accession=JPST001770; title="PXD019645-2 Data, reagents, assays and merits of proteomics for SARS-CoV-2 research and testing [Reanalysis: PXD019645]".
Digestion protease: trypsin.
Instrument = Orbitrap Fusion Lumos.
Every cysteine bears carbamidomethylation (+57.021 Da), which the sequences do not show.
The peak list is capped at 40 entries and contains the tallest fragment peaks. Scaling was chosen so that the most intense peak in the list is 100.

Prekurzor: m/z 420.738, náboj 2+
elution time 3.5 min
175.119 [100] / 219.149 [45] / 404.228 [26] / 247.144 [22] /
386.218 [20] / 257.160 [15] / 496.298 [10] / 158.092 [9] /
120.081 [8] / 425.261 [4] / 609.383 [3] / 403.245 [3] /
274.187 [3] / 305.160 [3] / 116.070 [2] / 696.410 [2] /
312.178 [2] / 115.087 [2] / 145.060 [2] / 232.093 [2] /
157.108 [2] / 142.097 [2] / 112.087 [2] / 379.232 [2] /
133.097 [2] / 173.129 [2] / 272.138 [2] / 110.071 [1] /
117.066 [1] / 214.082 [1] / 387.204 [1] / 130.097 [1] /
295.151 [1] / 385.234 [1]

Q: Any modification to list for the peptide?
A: Modifications to report: none.

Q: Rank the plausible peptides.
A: SGSLAIHR 99%

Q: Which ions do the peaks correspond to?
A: 175.119 y1; 312.178 y2; 425.261 y3; 496.298 y4; 609.383 y5; 696.410 y6; 145.060 b2; 232.093 b3; 157.108 y1-H2O; 158.092 y1-NH3; 295.151 y2-NH3; 214.082 b3-H2O; 117.066 a2; 110.071 imm(H); 112.087 imm(R-NH3)

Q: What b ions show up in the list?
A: b2 and b3.

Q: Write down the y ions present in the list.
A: y1, y2, y3, y4, y5 and y6.

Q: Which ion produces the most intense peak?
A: For m/z 175.119, the assignment is y1: the last residue (R), charge 1+.